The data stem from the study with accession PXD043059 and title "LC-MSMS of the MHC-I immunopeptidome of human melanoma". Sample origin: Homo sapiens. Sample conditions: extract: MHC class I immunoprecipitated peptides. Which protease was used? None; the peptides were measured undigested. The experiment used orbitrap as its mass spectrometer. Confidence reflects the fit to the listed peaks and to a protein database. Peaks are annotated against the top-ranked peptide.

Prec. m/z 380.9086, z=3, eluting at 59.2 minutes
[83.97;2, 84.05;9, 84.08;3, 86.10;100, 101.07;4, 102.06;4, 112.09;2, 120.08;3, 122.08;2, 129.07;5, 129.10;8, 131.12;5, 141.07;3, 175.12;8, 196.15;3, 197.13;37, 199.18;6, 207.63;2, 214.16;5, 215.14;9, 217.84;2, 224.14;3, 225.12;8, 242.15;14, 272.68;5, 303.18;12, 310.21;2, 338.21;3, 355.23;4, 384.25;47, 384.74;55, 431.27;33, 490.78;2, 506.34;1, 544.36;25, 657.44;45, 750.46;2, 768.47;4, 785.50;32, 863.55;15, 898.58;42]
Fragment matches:
86.10	imm. L/I
384.74	y6-NH3++
657.44	y5
898.58	y7
431.27	y3
785.50	y6
544.36	y4
242.15	internal IQ
303.18	y2
84.05	imm. E-H2O
215.14	a2
175.12	y1
225.12	b2-H2O
214.16	internal IQ-CO
272.68	y4++
355.23	internal LIQ
101.07	imm. Q
768.47	y6-NH3
102.06	a1
84.08	imm. K-NH3
338.21	b3-H2O
207.63	y3-NH3++
112.09	imm. R-NH3
506.34	y8++
Match: ELIQLIKQR (confidence 0.99)
Modified residues: none | Formula: C51H93N15O14 | Theoretical neutral mass: 1139.7026 Da | Protein: Zinc finger protein 106 (ZNF106, Q9H2Y7) | Location: 70-78 | Species: Homo sapiens | Observed mass: 1139.704 Da | Stretches of unproven order: none